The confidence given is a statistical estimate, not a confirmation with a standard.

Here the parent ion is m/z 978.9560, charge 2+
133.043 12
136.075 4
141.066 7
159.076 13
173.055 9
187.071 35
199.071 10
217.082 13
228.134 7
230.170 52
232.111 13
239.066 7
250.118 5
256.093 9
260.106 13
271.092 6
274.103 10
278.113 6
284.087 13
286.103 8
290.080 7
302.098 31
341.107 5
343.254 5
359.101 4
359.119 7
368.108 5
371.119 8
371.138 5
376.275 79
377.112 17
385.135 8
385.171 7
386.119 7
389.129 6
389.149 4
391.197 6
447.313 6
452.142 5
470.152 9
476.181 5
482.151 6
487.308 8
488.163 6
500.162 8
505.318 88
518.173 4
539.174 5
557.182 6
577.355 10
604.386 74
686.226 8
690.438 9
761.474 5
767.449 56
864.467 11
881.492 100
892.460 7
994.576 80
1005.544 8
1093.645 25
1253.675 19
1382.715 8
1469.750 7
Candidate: GEDGESEC(cam)VINYVEK(tmt) [secure]
PTMs: carbamidomethylation on C8 and a TMT 6/10/11-plex tag on K15
Chemical formula: C79[13C]4H130N19[15N]O32S
Calculated mass: 1955.8985 Da
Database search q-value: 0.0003
Observed mass: 1955.897 Da
Stretches of unproven order: G1-E2
Fragment matches:
imm. C(cam): 133.043
imm. Y: 136.075
a2: 159.076
internal DG: 173.055
b2: 187.071
internal ES-18: 199.071
internal ES: 217.082
internal IN: 228.134
whole tag: 230.170
internal C(cam)V-28: 232.111
internal NY-28: 250.118
internal C(cam)V: 260.106
a3: 274.103
internal NY: 278.113
b3-18: 284.087
internal EC(cam): 290.080
b3: 302.098
b4-18: 341.107
internal SEC(cam)-18: 359.101
b4: 359.119
internal EC(cam)V-18: 371.138
y1: 376.275
internal SEC(cam): 377.112
internal DGES: 389.129
internal EC(cam)V: 389.149
internal INY: 391.197
b5-18: 470.152
internal SEC(cam)V: 476.181
y2-18: 487.308
b5: 488.163
y2: 505.318
b6-18: 557.182
y3: 604.386
b7-18: 686.226
y4: 767.449
y5-17: 864.467
y5: 881.492
y6: 994.576
y7: 1093.645
y8: 1253.675
y9: 1382.715
y10: 1469.750

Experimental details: Sample organism: Mus musculus. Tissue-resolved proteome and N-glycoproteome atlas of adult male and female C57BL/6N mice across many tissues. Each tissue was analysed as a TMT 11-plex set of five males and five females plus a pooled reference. Sample details: strain: C57BL/6N; sex: male and female mixed in TMT set. Protein cleavage by trypsin. Peptides were fragmented with HCD and the spectra were recorded on Orbitrap Exploris 240.